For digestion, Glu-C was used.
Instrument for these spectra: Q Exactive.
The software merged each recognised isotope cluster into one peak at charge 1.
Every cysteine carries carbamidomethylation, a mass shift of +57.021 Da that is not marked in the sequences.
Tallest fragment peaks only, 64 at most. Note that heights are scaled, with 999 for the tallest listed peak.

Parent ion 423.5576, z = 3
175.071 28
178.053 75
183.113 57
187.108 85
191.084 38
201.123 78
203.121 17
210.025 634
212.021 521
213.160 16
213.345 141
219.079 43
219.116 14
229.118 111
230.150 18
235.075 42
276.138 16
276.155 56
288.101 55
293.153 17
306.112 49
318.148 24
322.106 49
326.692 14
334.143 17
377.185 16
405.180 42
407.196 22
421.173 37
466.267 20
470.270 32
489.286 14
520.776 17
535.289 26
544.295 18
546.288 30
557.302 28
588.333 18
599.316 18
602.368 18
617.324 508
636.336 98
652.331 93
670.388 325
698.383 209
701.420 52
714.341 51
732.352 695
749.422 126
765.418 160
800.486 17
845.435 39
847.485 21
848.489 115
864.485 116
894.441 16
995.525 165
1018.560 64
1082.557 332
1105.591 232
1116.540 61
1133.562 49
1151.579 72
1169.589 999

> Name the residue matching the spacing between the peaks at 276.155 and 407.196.
gap=131.041; residue=methionine (M); residue mass=131.040

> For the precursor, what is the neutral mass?
1267.651 Da; that is (m/z − 1.00728) times 3.

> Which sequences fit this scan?
- VSSM(ox)VLTKMKE 95%

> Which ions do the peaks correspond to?
1169.589 -> y10, 1082.557 -> y9, 1105.591 -> y10-CH4SO, 995.525 -> y8, 749.422 -> y6, 848.489 -> y7, 636.336 -> y5, 187.108 -> b2, 1151.579 -> y10-H2O, 1018.560 -> y9-CH4SO, 276.155 -> y2, 322.106 -> internal SSM(ox), 845.435 -> b8-NH3, 421.173 -> b4, 535.289 -> y4, 407.196 -> y3, 334.143 -> internal SM(ox)V, 489.286 -> internal TKMK

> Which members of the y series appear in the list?
y2, y3, y4, y5, y6, y7, y8, y9 and y10.

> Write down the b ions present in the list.
b2 and b4.

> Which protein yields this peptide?
Heat shock cognate 71 kDa protein (HSPA8, P11142), residues 119 to 129.